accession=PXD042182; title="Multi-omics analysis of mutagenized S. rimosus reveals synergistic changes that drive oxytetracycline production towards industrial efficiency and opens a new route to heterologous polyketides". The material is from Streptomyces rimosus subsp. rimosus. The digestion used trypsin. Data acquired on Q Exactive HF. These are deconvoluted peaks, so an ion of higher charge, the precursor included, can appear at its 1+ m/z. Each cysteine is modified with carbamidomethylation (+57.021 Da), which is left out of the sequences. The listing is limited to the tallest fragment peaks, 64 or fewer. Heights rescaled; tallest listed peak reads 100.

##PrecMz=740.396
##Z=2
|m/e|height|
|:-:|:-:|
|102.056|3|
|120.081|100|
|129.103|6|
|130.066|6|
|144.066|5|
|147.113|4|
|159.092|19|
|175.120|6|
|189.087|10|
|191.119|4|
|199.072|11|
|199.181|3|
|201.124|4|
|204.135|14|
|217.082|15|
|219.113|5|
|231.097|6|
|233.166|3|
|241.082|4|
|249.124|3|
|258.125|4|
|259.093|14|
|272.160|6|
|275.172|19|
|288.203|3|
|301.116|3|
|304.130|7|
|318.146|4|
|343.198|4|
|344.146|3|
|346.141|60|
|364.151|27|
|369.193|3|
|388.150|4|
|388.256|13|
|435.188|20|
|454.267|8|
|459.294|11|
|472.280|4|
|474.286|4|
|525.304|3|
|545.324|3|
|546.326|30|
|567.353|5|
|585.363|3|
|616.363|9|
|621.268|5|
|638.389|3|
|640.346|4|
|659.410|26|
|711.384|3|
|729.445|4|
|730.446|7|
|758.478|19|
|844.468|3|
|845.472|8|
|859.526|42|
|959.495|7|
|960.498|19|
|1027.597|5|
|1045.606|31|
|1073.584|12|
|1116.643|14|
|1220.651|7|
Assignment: DTFAWTVLSALAGK
Match confidence: firm
Other possibilities: none
Monoisotopic mass: 1478.7769 Da; Explained intensity: 73%; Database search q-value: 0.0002; From protein: Serine-protein kinase RsbW (rsbW1, A0ABY3YYJ6); Residues: 98-111; Species: Streptomyces rimosus; Observed mass: 1478.777 Da
Identified fragments: {"147.113": "y1", "204.135": "y2", "275.172": "y3", "388.256": "y4", "459.294": "y5", "546.326": "y6", "659.410": "y7", "758.478": "y8", "859.526": "y9", "1045.606": "y10", "1116.643": "y11", "217.082": "b2", "364.151": "b3", "435.188": "b4", "621.268": "b5", "129.103": "y1-H2O", "1027.597": "y10-H2O", "199.072": "b2-H2O", "346.141": "b3-H2O", "189.087": "a2", "191.119": "int(FA-CO)", "201.124": "int(TV)", "219.113": "int(FA)", "249.124": "int(TF)", "258.125": "int(AW)", "272.160": "int(LSA)", "343.198": "int(SALA)", "120.081": "imm(F)", "159.092": "imm(W)"}